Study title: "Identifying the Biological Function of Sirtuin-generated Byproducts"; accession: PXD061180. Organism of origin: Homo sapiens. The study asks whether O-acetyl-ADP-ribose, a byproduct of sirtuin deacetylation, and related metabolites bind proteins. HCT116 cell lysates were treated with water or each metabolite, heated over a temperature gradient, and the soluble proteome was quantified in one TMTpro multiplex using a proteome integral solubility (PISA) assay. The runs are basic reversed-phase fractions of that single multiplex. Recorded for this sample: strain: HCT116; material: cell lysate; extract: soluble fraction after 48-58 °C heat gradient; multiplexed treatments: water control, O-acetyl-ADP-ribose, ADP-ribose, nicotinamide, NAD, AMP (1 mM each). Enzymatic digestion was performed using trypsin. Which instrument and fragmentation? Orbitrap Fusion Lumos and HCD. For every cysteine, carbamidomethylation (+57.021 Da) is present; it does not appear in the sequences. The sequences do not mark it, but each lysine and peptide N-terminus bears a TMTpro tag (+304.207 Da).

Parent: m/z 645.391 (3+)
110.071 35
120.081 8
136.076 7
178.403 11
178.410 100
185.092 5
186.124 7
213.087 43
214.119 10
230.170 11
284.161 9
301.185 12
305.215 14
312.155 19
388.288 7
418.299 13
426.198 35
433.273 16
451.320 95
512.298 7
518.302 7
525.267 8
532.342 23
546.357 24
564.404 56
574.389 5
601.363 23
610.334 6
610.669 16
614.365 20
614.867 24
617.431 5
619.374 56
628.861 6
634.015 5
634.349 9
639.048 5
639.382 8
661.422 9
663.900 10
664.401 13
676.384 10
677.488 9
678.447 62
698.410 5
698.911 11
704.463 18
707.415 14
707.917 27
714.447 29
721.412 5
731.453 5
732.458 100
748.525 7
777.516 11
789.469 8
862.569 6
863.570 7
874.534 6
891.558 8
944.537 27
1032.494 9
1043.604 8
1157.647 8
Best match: QVSIPDVNVNLK
Probability: 99%
Calculated monoisotopic mass: 1933.1494 Da
Share of listed intensity explained: 59%
Cleavages seen: 10 of 11
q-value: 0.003
Organism: Homo sapiens
Precursor neutral mass: 1933.151 Da
Residues the ladder does not order: P5-D6
Explained peaks: 451.320 [y1]; 564.404 [y2]; 678.447 [y3]; 777.516 [y4]; 891.558 [y5]; 433.273 [b1]; 532.342 [b2]; 619.374 [b3]; 732.458 [b4]; 944.537 [b6]; 1043.604 [b7]; 1157.647 [b8]; 661.422 [y3-NH3]; 874.534 [y5-NH3]; 601.363 [b3-H2O]; 714.447 [b4-H2O]; 704.463 [a4]; 639.382 [precursor-H2O+++]; 185.092 [int PD-CO]; 186.124 [int VN-CO]; 213.087 [int PD]; 214.119 [int VN]; 312.155 [int PDV]; 426.198 [int PDVN]; 525.267 [int PDVNV]; 305.215 [tag ion]